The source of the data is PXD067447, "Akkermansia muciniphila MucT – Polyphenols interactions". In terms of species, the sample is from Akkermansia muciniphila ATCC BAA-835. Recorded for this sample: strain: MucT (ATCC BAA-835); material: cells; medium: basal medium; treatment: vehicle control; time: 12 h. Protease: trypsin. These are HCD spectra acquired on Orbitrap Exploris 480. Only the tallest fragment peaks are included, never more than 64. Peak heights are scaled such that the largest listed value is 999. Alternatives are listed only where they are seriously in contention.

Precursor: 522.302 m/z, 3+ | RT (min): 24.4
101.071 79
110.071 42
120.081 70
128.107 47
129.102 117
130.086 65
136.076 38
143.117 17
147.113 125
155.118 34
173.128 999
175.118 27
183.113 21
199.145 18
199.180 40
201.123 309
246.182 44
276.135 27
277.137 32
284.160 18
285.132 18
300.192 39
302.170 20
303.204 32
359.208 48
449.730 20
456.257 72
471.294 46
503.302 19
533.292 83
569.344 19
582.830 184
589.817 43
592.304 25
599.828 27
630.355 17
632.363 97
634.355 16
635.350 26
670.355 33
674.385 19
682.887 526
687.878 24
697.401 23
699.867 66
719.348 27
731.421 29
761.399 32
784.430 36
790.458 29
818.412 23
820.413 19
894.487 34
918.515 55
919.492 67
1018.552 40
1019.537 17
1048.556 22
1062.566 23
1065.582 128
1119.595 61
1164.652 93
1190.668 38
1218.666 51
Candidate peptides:
1) TVTVVFQRYPAGVK [almost certain, 99%]
PTMs: none; Chemical formula: C73H117N19O19; Calculated monoisotopic mass: 1563.8773 Da; Share of listed intensity explained: 73%; Bonds covered: 11 of 13
Peak labels: 147.11 y1, 246.18 y2, 303.20 y3, 471.29 y5, 634.36 y6, 790.46 y7, 918.52 y8, 1065.58 y9, 533.29 y9²⁺, 1164.65 y10, 582.83 y10²⁺, 632.36 y11²⁺, 682.89 y12²⁺, 201.12 b2, 302.17 b3, 129.10 y1-H2O, 130.09 y1-NH3, 1048.56 y9-NH3, 183.11 b2-H2O, 284.16 b3-H2O, 173.13 a2, 199.15 VV internal, 276.14 FQ internal, 300.19 VTV internal, 101.07 imm Q, 120.08 imm F, 136.08 imm Y